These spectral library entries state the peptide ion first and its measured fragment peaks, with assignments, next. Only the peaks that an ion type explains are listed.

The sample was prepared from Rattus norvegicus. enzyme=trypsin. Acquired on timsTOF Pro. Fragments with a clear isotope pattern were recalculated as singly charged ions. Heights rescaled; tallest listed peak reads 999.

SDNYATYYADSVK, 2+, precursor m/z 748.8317
299.097	98	b3-H2O
317.108	476	b3
333.214	192	y3
393.140	70	int(DNY)
448.236	384	y4
452.176	299	a4
462.161	81	b4-H2O
480.170	241	b4
519.275	430	y5
533.197	96	b5-H2O
534.185	94	b5-NH3
551.209	186	b5
635.232	112	b6-NH3
682.337	848	y6
797.303	115	b7-H2O
845.401	683	y7
946.449	999	y8
1017.484	864	y9
1180.547	213	y10
Assignment confidence: 90%

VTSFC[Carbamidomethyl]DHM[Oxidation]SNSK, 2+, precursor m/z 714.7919
417.210	14	b4-H2O
582.253	19	y5
710.280	13	b6
719.311	20	y6
834.338	24	y7
994.368	41	b8
1141.436	69	y9
1164.475	27	y10-CH4SO
1228.467	132	y10
1265.514	34	y11-CH4SO
1311.512	13	y11-H2O
1329.514	109	y11
1428.579	999	prec
Assignment confidence: 99%